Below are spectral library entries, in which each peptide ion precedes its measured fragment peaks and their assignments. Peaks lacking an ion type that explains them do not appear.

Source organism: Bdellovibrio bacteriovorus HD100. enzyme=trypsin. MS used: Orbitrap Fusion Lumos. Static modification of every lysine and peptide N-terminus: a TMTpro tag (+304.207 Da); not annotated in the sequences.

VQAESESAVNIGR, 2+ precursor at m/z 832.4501
232.14/7.4 y2
305.21/46.0 tag ion
328.20/6.6 y3-NH3
345.22/6.3 y3
376.29/39.0 a1
404.28/94.1 b1
442.24/10.0 y4-NH3
459.27/14.1 y4
532.34/35.3 b2
558.33/6.1 y5
575.39/21.3 a3
603.38/32.9 b3
629.37/11.9 y6
704.43/16.0 a4
716.40/38.8 y7
732.42/65.5 b4
819.45/10.8 b5
823.44/21.6 precursor-H2O++
823.94/25.9 precursor-NH3++
845.45/6.9 y8
932.48/53.4 y9
948.50/15.2 b6
1035.53/12.8 b7
1061.52/31.2 y10
1106.57/14.7 b8
1132.56/47.1 y11
1205.63/14.7 b9
1242.61/16.0 y12-H2O
1243.59/20.9 y12-NH3
1260.62/100.0 y12
1319.68/16.1 b10
Certainty: 99%

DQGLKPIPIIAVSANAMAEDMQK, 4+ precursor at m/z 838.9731
305.21/8.5 tag ion
324.23/16.5 IPI internal
395.26/9.3 PIIA internal
451.32/56.7 y1
575.85/74.7 b5++
579.38/30.0 y2
680.92/100.0 b7++
710.41/18.4 y3
785.99/28.4 b9++
786.49/47.7 b9++ M+1
825.44/11.9 y4
842.53/20.3 b10++
843.03/24.5 b10++ M+1
878.05/47.5 b11++
878.55/67.7 b11++ M+1
927.58/15.3 b12++
954.48/17.1 y5
962.59/11.0 b13-NH3++
998.11/11.6 b14-NH3++
1025.52/21.6 y6
Certainty: 99%

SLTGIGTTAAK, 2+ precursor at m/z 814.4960
305.21/36.8 tag ion
392.25/63.6 b1
451.32/100.0 y1
477.33/16.2 a2
487.32/6.4 b2-H2O
505.33/48.1 b2
522.36/50.4 y2
593.39/47.7 y3
606.38/59.5 b3
645.39/7.2 b4-H2O
663.40/61.1 b4
694.44/38.2 y4
748.49/33.2 a5
776.48/75.6 b5
795.49/20.7 y5
805.49/41.5 precursor-H2O++
833.50/39.5 b6
852.51/84.5 y6
934.55/34.2 b7
965.59/16.2 y7
1017.59/14.7 b8-H2O
1022.62/46.6 y8
1035.60/21.9 b8
1088.63/12.9 b9-H2O
1106.63/34.1 b9
1123.66/47.0 y9
1177.67/34.2 b10
1236.75/29.1 y10
Certainty: 99%

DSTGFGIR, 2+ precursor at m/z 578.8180
271.17/3.2 y2-NH3
288.20/3.8 y2
305.21/5.4 tag ion
328.20/11.4 y3-NH3
345.22/5.2 y3
420.24/18.6 b1
475.27/6.4 y4-NH3
507.27/3.7 b2
532.29/4.7 y5-NH3
549.31/7.8 y5
569.81/8.4 precursor-H2O++
608.32/6.5 b3
650.36/5.8 y6
665.34/19.2 b4
719.39/4.5 y7-H2O
737.39/100.0 y7
784.41/5.5 a5
812.41/10.5 b5
841.44/4.2 a6
869.43/31.9 b6
Certainty: 99%

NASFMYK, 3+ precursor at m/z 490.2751
120.08/45.2 imm. F
136.08/33.8 imm. Y
305.21/10.7 tag ion
307.70/5.6 y2++
391.26/1.4 a1
419.26/31.8 b1
451.32/100.0 y1
462.30/7.1 a2
549.33/10.7 a3
559.31/52.6 b3-H2O
577.33/84.6 b3
614.38/90.4 y2
696.40/28.1 a4
706.38/18.2 b4-H2O
724.39/67.4 b4
745.42/16.1 y3
827.44/4.1 a5
837.43/1.2 b5-H2O
855.43/9.5 b5
892.49/2.9 y4
Certainty: 99%

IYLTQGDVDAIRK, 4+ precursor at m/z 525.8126
136.08/17.6 imm. Y
212.10/2.0 TQ-H2O internal
215.10/1.2 DV internal
215.14/1.1 LT internal
230.11/3.1 TQ internal
305.21/12.4 tag ion
390.30/15.6 a1
396.27/22.5 y4++
418.30/75.0 b1
451.32/7.7 y1
453.79/16.5 y5++
503.32/23.0 y6++
553.37/9.2 a2
560.83/9.9 y7++
581.36/100.0 b2
589.35/56.2 y8++
644.37/6.8 y9-H2O++
644.86/19.3 y9-NH3++
653.37/27.9 y9++
666.45/6.2 a3
694.44/36.4 b3
703.90/22.4 y10++
774.52/2.6 y4-NH3
777.48/6.3 b4-H2O
795.49/4.9 b4
889.54/1.9 y5-NH3
906.56/1.6 y5
Certainty: 99%